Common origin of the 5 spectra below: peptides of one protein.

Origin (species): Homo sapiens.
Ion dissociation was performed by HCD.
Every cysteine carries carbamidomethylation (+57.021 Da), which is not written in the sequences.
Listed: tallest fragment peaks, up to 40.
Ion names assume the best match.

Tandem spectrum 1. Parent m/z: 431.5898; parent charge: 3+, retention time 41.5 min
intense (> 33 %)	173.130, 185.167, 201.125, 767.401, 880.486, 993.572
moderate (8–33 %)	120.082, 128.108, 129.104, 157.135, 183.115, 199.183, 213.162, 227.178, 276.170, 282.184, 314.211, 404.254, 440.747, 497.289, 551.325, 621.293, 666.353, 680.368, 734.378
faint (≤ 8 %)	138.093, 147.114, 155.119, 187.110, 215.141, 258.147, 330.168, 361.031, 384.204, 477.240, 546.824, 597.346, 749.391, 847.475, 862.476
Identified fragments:
m/z 120.08: imm F
m/z 129.10: y1-H2O
m/z 147.11: y1
m/z 173.13: a2
m/z 183.12: b2-H2O
m/z 185.17: int. VI-CO
m/z 199.18: int. II-CO
m/z 201.13: b2
m/z 213.16: int. VI
m/z 215.14: int. IT
m/z 227.18: int. II
m/z 258.15: y2-H2O
m/z 282.18: b3-H2O
m/z 314.21: int. TVI
m/z 330.17: int. ITD
m/z 384.20: y6 2+
m/z 404.25: y3
m/z 440.75: y7 2+
m/z 477.24: int. ITDF
m/z 497.29: y8 2+
m/z 546.82: y9 2+
m/z 551.33: y4
m/z 597.35: y10 2+
m/z 666.35: y5
m/z 749.39: y6-H2O
m/z 767.40: y6
m/z 862.48: y7-H2O
m/z 880.49: y7
m/z 993.57: y8
Top candidate: VTVIITDFKEK (0.99)

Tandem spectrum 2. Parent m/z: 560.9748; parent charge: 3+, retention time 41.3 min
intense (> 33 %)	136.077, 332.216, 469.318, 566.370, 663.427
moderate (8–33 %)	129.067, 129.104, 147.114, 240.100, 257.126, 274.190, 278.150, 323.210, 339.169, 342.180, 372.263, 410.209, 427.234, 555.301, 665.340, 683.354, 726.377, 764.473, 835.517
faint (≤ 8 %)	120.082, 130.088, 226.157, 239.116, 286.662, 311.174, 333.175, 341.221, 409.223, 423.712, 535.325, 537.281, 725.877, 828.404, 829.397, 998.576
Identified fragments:
m/z 129.10: y1-H2O
m/z 130.09: y1-NH3
m/z 136.08: imm Y
m/z 147.11: y1
m/z 226.16: int. PK
m/z 239.12: b2-H2O
m/z 240.10: b2-NH3
m/z 257.13: b2
m/z 323.21: int. PPK
m/z 332.22: y6 2+
m/z 339.17: b3-NH3
m/z 372.26: y3
m/z 409.22: b4-H2O
m/z 410.21: b4-NH3
m/z 427.23: b4
m/z 469.32: y4
m/z 537.28: b5-H2O
m/z 555.30: parent-NH3 3+
m/z 566.37: y5
m/z 663.43: y6
m/z 665.34: b6-H2O
m/z 683.35: b6
m/z 764.47: y7
m/z 828.40: b7-H2O
m/z 829.40: b7-NH3
m/z 835.52: y8
m/z 998.58: y9
Top candidate: QQVAQQYATPPPPKK (0.99)

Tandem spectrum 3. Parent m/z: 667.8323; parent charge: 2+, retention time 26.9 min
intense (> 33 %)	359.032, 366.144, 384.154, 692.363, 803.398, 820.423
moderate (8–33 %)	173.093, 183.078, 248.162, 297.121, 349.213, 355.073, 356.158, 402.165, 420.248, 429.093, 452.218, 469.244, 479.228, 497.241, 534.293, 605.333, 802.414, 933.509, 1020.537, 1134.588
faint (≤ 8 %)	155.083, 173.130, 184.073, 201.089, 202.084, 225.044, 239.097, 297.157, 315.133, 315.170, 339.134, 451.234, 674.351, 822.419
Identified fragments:
m/z 173.09: a2
m/z 183.08: b2-H2O
m/z 184.07: int. NS-H2O
m/z 201.09: b2
m/z 202.08: int. NS
m/z 248.16: y2
m/z 297.12: b3-H2O
m/z 297.16: int. NSI-H2O
m/z 315.13: b3
m/z 315.17: int. NSI
m/z 349.21: y3
m/z 384.15: b4-H2O
m/z 402.17: b4
m/z 420.25: y4
m/z 497.24: b5-H2O
m/z 534.29: y5
m/z 605.33: y6
m/z 674.35: y7-H2O
m/z 692.36: y7
m/z 802.41: y8-H2O
m/z 803.40: y8-NH3
m/z 820.42: y8
m/z 933.51: y9
m/z 1020.54: y10
m/z 1134.59: y11
Top candidate: EANSIQSANATTK (0.99)

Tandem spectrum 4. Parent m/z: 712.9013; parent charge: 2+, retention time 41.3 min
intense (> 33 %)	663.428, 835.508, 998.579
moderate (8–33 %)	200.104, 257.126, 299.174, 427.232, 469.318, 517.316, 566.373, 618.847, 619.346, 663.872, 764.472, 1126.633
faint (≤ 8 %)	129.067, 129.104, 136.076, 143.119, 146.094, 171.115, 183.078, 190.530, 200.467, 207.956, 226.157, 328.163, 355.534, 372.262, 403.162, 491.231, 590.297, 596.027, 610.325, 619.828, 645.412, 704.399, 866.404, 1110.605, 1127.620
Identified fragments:
m/z 129.10: y1-H2O
m/z 136.08: imm Y
m/z 143.12: a2
m/z 171.12: b2
m/z 200.10: int. AQ
m/z 226.16: int. PK
m/z 257.13: int. QQ
m/z 299.17: b3
m/z 328.16: int. AQQ
m/z 372.26: y3
m/z 427.23: b4
m/z 469.32: y4
m/z 491.23: int. AQQY
m/z 517.32: int. PPPPK
m/z 566.37: y5
m/z 590.30: b5
m/z 618.85: y11-H2O 2+
m/z 619.35: y11-NH3 2+
m/z 663.43: y6
m/z 704.40: parent-NH3 2+
m/z 764.47: y7
m/z 835.51: y8
m/z 998.58: y9
m/z 1126.63: y10
Top candidate: VAQQYATPPPPKK (0.99)

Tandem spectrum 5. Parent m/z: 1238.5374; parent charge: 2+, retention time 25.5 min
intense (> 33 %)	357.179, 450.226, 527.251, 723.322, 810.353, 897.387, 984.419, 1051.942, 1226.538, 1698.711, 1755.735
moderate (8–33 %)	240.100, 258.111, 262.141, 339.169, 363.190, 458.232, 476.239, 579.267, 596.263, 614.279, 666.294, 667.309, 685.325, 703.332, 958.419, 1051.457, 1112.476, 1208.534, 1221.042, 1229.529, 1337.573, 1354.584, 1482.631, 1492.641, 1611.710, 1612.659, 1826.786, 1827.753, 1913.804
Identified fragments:
m/z 258.11: b3-H2O
m/z 262.14: y2
m/z 357.18: b4-H2O
m/z 363.19: y3
m/z 450.23: y4
m/z 458.23: b5-H2O
m/z 476.24: b5
m/z 579.27: y5
m/z 666.29: y6
m/z 703.33: b8-H2O
m/z 723.32: y7
m/z 810.35: y8
m/z 897.39: y9
m/z 984.42: y10
m/z 1051.46: y21 2+
m/z 1112.48: y11
m/z 1229.53: parent-H2O 2+
m/z 1354.58: y13
m/z 1482.63: y14
m/z 1698.71: y16
m/z 1755.74: y17
m/z 1826.79: y18
m/z 1913.80: y19
Top candidate: SSTVTSSAGSEQQNQSSSGSESTDK (0.99)

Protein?
RING1 and YY1-binding protein (RYBP, Q8N488).

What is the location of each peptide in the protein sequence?
QQVAQQYATPPPPKK (64-78), VAQQYATPPPPKK (66-78), EANSIQSANATTK (124-136), VTVIITDFKEK (166-176), SSTVTSSAGSEQQNQSSSGSESTDK (184-208).

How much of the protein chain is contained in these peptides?
Sequence coverage is 28% (64 of 228 residues).